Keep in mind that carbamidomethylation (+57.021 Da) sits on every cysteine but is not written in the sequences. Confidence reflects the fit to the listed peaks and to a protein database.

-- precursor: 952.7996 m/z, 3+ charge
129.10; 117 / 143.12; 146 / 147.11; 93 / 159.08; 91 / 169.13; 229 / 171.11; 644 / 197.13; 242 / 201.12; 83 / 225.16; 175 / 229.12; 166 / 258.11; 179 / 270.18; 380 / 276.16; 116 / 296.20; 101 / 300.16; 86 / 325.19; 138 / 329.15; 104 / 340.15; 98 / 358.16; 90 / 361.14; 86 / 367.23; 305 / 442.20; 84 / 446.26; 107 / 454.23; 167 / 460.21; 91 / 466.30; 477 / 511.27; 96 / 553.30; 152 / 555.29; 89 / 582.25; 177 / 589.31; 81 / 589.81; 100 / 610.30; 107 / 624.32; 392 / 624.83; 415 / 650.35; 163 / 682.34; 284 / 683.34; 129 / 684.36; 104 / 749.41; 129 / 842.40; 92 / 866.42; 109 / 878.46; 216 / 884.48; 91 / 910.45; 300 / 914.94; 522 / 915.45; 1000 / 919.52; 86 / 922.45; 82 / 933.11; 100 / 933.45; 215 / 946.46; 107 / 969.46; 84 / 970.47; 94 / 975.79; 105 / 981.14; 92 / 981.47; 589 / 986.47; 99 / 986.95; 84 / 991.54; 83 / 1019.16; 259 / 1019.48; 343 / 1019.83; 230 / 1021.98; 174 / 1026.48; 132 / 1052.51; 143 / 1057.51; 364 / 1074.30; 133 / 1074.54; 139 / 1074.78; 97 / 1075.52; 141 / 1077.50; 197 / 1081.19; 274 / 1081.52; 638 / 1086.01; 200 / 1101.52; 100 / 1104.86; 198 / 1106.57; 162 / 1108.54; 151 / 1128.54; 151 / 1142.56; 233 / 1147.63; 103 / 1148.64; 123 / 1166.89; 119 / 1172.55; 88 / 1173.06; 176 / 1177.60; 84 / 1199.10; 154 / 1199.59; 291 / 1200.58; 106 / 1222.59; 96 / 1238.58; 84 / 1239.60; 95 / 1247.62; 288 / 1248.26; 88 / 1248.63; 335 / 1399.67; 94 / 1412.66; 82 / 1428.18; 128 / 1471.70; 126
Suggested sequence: GTSDVLLQAETLAEEHSELSQQVDEK - 90%
Monoisotopic mass: 2855.3672 Da
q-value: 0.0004
Taxon: Mus musculus
Measured neutral mass: 2855.377 Da
Order not fixed by the main ion series: G1-T2, S3-D4, E10-S17, E18-D24
Fragment annotation:
| m/z | ion |
|---|---|
| 129.10 | y1-H2O |
| 147.11 | y1 |
| 159.08 | b2 |
| 276.16 | y2 |
| 361.14 | b4 |
| 442.20 | b5-H2O |
| 460.21 | b5 |
| 555.29 | b6-H2O |
| 986.47 | y17++ |
| 1021.98 | y18++ |
| 1057.51 | y9-H2O |
| 1075.52 | y9 |
| 1077.50 | y19-NH3++ |
| 1086.01 | y19++ |
| 1142.56 | y20++ |
| 1199.10 | y21++ |
| 1248.63 | y22++ |

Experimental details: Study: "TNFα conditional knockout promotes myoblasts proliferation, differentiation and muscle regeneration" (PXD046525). Sample source (organism): Mus musculus. The sample: material: primary myoblasts; genotype: floxed control (Tnf flox); time: 2 days differentiation; extract: cytoplasmic protein fraction. Proteolytic enzyme: trypsin. The mass spectrometer used was Orbitrap Exploris 480, with HCD as the fragmentation method.